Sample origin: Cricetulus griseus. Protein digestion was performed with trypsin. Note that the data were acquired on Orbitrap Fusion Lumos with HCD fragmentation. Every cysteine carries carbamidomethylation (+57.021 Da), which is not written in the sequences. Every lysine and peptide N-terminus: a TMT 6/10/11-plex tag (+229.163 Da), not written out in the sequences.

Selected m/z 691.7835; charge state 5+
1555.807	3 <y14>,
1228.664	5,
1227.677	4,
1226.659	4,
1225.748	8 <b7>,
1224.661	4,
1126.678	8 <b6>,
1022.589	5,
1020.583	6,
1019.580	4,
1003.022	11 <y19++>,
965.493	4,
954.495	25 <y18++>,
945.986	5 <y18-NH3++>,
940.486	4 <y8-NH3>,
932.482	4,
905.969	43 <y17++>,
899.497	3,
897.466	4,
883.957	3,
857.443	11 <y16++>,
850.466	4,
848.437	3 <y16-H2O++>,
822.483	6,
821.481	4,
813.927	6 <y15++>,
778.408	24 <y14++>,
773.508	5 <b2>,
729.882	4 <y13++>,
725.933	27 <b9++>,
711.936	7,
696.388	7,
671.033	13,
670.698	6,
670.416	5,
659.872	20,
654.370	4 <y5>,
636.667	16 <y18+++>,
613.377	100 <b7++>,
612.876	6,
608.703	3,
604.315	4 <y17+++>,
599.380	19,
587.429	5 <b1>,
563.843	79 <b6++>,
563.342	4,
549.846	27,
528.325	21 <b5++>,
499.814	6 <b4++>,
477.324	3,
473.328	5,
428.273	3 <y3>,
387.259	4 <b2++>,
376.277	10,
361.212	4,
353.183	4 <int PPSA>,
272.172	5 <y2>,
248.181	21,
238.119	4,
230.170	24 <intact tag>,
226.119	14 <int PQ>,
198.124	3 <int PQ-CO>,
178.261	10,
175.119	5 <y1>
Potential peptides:
#1 KWPQGAVPQPPPSAPATTEVTTTPERPR: 0.99
Modifications: only the fixed ones
Molecular formula: C149[13C]8H250N40[15N]2O45
Calculated monoisotopic mass: 3453.8774 Da
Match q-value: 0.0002
Order not shown by the fragments: P3-Q4, P8-Q9, A16-T23, P24-E25